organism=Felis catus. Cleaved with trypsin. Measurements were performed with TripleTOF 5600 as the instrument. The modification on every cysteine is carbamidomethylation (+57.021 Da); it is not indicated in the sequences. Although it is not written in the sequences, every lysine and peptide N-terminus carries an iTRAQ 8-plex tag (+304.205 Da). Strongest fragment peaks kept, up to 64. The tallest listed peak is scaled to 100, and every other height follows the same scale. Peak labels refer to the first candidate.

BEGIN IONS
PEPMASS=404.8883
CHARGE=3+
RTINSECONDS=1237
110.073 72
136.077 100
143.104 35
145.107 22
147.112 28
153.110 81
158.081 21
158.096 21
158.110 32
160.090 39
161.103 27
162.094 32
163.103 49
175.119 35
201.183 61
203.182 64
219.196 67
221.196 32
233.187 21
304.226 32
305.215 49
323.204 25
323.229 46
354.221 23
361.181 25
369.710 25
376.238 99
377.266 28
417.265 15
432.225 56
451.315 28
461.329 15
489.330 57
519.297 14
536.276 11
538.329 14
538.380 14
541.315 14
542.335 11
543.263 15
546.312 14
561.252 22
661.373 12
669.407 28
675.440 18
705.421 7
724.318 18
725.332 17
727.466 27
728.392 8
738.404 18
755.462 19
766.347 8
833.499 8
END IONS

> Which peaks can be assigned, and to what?
136.077: Y immonium | 175.119: y1 | 361.181: y3 | 432.225: y4 | 461.329: a2 | 489.330: b2 | 561.252: y5 | 724.318: y6

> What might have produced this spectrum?
ALYEAGER, 0.99

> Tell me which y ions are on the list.
y1, y3, y4, y5 and y6.

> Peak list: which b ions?
b2.

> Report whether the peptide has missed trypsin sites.
None were missed.

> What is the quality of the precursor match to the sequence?
The calculated value is m/z 404.8890, and the resulting error is -1.8 ppm.